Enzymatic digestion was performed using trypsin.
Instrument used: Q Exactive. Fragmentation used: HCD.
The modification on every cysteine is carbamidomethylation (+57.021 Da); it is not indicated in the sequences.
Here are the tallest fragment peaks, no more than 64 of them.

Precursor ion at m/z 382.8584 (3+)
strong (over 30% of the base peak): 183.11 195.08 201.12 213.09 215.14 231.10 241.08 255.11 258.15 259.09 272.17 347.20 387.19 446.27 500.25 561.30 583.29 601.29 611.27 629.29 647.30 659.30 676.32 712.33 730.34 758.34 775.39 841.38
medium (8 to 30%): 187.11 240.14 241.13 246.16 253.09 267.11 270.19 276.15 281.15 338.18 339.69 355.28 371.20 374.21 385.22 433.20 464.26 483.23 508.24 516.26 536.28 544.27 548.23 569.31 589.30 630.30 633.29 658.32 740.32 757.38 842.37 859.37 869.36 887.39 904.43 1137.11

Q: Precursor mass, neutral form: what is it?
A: 1145.553 Da, obtained as 3 × (m/z − 1.00728).

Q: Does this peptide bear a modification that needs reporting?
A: The answer is no.

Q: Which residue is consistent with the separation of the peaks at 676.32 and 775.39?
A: Subtraction gives 99.07, which matches the residue mass of valine (V) (99.07).

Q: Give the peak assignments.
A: 276.15 = y2 +EK, 561.30 = y4 +RE, 281.15 = y4^2+, 676.32 = y5 +D, 775.39 = y6 +V, 904.43 = y7 +E, 258.15 = y2-18, 544.27 = y4-17, 658.32 = y5-18, 757.38 = y6-18, 508.24 = y8-18^2+, 215.14 = a2, 371.20 = internal VDR, 500.25 = internal EVDR

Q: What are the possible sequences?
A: IEEVDREEK, probability 99%

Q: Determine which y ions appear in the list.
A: y2, y4, y5, y6 and y7.

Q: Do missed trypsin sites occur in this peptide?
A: Count: 1. Location: after R6.